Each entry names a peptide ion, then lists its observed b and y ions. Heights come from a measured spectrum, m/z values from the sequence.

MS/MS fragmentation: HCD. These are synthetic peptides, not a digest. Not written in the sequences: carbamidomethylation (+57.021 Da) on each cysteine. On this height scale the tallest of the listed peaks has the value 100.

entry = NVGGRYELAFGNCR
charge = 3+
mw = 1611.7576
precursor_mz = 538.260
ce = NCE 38
n;Ion m/z;Abund;annotation
1;136.074;9;Imm-Y
2;175.119;18;y1
3;214.119;9;b2
4;327.145;3;y5++
5;335.150;3;y2
6;449.193;5;y3
7;506.214;41;y4
8;643.309;1;y10++
9;653.282;36;y5
10;671.820;5;y11++
11;700.330;100;y12++
12;724.320;25;y6
13;749.865;6;y13++
14;776.369;8;b7
15;837.404;11;y7
16;889.453;3;b8
17;960.490;3;b9
18;966.446;5;y8
19;1129.510;4;y9

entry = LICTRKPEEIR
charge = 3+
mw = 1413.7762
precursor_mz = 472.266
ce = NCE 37
n;Ion m/z;Abund;annotation
1;175.119;20;y1
2;227.175;3;b2
3;288.203;45;y2
4;322.174;2;y5++
5;417.246;7;y3
6;464.272;2;y7++
7;514.796;13;y8++
8;546.288;10;y4
9;564.298;1;b9++
10;594.811;100;y9++
11;643.341;25;y5
12;644.355;6;b5
13;651.353;42;y10++
14;771.436;8;y6

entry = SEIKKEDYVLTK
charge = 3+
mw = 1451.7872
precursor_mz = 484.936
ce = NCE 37
n;Ion m/z;Abund;annotation
1;147.113;68;y1
2;217.082;100;b2
3;248.160;97;y2
4;330.166;5;b3
5;358.203;3;b6++
6;361.245;60;y3
7;415.716;8;b7++
8;458.261;2;b4
9;460.313;27;y4
10;497.248;5;b8++
11;498.274;13;y8++
12;562.322;30;y9++
13;586.356;5;b5
14;618.864;13;y10++
15;623.376;24;y5
16;683.385;3;y11++
17;715.398;8;b6
18;738.403;16;y6
19;830.425;8;b7
20;867.446;29;y7
21;993.489;6;b8
22;995.541;36;y8
23;1092.557;5;b9
24;1123.636;5;y9

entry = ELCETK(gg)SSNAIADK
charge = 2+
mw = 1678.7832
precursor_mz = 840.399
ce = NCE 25
n;Ion m/z;Abund;annotation
1;147.113;9;y1
2;243.134;3;b2
3;262.140;19;y2
4;333.177;57;y3
5;403.165;15;b3
6;446.261;16;y4
7;517.298;9;y5
8;532.207;6;b4
9;574.799;10;y10++
10;631.341;8;y6
11;633.255;9;b5
12;639.320;2;y11++
13;718.373;22;y7
14;719.336;100;y12++
15;767.346;3;b13++
16;775.878;13;y13++
17;805.405;62;y8
18;875.393;15;b6
19;962.425;4;b7
20;1047.543;35;y9
21;1148.591;37;y10
22;1163.500;2;b9
23;1234.537;7;b10
24;1277.633;29;y11
25;1347.621;15;b11
26;1418.658;6;b12
27;1437.664;10;y12
28;1533.685;3;b13